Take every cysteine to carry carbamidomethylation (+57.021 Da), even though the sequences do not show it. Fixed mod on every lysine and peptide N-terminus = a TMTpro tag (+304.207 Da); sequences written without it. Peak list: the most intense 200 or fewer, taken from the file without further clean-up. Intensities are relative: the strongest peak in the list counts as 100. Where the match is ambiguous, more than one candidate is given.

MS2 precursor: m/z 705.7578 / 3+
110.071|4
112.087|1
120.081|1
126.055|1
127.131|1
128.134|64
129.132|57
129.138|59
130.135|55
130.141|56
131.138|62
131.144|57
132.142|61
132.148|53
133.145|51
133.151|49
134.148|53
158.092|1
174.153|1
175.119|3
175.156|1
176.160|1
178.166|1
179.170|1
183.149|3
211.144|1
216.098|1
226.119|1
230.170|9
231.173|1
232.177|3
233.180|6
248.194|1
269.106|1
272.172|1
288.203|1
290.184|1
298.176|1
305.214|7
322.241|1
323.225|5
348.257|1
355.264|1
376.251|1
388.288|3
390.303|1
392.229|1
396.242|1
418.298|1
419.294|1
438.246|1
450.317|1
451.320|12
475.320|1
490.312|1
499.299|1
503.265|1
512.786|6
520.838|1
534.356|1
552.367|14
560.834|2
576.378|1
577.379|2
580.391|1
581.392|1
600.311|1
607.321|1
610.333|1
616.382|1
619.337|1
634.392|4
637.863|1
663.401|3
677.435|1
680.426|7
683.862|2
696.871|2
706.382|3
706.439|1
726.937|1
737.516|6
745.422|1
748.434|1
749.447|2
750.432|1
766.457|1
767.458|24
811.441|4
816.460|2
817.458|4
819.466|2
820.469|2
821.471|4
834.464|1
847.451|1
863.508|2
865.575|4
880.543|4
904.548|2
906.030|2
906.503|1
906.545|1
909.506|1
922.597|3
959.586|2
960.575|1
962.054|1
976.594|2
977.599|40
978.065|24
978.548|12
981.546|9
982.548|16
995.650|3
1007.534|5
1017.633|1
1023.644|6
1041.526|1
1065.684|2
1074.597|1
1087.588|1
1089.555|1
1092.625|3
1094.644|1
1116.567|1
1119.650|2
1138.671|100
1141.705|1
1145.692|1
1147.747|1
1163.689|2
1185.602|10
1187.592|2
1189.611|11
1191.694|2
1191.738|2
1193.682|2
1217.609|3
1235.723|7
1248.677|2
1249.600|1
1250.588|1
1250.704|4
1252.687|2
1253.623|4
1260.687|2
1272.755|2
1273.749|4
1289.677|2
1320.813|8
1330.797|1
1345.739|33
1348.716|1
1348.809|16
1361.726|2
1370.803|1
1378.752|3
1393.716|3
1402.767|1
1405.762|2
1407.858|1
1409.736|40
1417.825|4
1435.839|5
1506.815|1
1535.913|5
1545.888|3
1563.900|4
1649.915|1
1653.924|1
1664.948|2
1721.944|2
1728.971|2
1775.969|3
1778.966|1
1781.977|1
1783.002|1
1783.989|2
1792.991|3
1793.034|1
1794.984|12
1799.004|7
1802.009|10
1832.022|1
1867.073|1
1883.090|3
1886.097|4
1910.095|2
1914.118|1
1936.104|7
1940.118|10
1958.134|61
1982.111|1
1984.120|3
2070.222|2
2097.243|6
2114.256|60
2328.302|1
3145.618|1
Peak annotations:
451.320	y1 +K
552.367	y2 +T
680.426	y3 +Q
767.458	y4 +S
880.543	y5 +I
977.599	y6 +P
1092.625	y7 +D
1378.752	y10 +QGT
737.516	b1 +K
865.575	b2 +Q
922.597	b3 +G
1023.644	b4 +T
1138.671	b5 +D
1235.723	b6 +P
1348.809	b7 +I
1435.839	b8 +S
1563.900	b9 +Q
1664.948	b10 +T
534.356	y2-H2O
663.401	y3-NH3
749.447	y4-H2O
750.432	y4-NH3
863.508	y5-NH3
959.586	y6-H2O
960.575	y6-NH3
1361.726	y10-NH3
560.834	b5-H2O++
1330.797	b7-H2O
1417.825	b8-H2O
1545.888	b9-H2O
995.650	a4
1320.813	a7
1535.913	a9
298.176	int(PIS)
305.214	cleaved tag
127.131	tag reporter
128.134	tag reporter
129.132	tag reporter
129.138	tag reporter
130.135	tag reporter
130.141	tag reporter
131.138	tag reporter
131.144	tag reporter
132.142	tag reporter
132.148	tag reporter
133.145	tag reporter
133.151	tag reporter
134.148	tag reporter
Candidate: KQGTDPISQTK
Certainty: firm
Alternative assignments: none
Molecular formula: C74[13C]21H162N18[15N]6O28 | Monoisotopic mass: 2114.2517 Da | Mass error: -0.1 ppm | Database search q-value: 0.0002 | Protein's organism: Rattus norvegicus | Observed mass: 2114.252 Da | Order not shown by the fragments: none

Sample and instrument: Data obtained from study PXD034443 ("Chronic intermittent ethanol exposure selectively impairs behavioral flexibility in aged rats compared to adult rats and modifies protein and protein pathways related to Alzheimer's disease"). The sample was prepared from Rattus norvegicus. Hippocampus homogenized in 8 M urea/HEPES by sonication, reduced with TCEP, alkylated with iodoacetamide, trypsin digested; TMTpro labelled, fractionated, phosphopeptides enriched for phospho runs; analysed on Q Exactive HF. Sample details: material: hippocampus; time: aged (70 weeks old at start); tmt mix: ethanol gavage and water gavage rats; fraction: 10. The peptides result from digestion with trypsin. Instrument for these spectra: Q Exactive HF.